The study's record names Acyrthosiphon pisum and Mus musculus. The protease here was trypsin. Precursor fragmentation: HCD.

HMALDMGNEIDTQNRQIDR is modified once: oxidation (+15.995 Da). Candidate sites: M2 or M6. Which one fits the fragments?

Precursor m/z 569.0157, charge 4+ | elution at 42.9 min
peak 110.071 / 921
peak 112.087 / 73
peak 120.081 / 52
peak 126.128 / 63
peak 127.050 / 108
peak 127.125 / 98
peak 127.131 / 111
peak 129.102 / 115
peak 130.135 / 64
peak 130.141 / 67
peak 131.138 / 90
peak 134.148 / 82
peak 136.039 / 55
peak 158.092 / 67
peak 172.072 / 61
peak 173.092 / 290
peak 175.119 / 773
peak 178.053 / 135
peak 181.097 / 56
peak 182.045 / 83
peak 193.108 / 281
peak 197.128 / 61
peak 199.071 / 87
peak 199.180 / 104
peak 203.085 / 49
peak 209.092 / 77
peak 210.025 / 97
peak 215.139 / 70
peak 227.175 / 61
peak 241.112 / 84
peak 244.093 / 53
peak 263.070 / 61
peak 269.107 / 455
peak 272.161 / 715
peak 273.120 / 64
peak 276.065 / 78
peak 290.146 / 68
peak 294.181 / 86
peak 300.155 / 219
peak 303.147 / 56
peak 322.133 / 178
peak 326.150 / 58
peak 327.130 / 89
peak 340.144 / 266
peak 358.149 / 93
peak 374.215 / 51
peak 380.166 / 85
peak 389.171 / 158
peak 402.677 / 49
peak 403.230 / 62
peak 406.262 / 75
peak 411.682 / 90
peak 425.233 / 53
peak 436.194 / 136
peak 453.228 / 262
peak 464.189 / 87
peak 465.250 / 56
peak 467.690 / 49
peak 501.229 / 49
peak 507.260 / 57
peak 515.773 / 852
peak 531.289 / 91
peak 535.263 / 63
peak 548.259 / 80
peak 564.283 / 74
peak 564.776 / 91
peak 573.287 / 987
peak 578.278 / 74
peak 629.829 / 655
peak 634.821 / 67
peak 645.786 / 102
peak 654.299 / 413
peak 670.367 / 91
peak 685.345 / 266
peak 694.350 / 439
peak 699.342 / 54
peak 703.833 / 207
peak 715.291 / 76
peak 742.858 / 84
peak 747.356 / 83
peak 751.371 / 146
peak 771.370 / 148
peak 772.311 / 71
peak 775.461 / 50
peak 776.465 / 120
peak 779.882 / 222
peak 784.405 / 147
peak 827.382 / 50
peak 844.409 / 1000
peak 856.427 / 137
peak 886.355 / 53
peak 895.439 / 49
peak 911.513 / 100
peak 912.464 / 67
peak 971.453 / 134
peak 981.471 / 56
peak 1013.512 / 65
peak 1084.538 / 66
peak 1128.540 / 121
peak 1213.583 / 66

When tested against b(2) at 269.107, b(3) at 340.144 and b(4) at 453.228, the placement at M6 holds and the placement at M2 does not. M6 bears the modification, and the peptide is HMALDM(ox)GNEIDTQNRQIDR.

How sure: near certain, 99%
Fragment matches:
imm H	110.071
imm R-17	112.087
y(1)-17	158.092
internal GN	172.072
y(1)	175.119
internal MA	203.085
a(2)	241.112
internal NE	244.093
internal DM(ox)	263.070
b(2)	269.107
y(2)-17	273.120
y(2)	290.146
internal ALD	300.155
b(3)-18	322.133
b(3)	340.144
b(6)^2	358.149
y(3)	403.230
a(4)	425.233
b(4)	453.228
y(7)^2	465.250
y(8)-17^2	507.260
y(8)^2	515.773
y(4)	531.289
y(9)-18^2	564.283
y(9)-17^2	564.776
y(9)^2	573.287
y(10)^2	629.829
y(5)-17	670.367
y(11)-18^2	685.345
y(11)^2	694.350
b(6)	715.291
y(12)-17^2	742.858
y(12)^2	751.371
y(13)-17^2	771.370
b(7)	772.311
y(13)^2	779.882
y(6)-17	784.405
b(8)	886.355
y(7)-17	912.464
y(8)-17	1013.512
y(9)-17	1128.540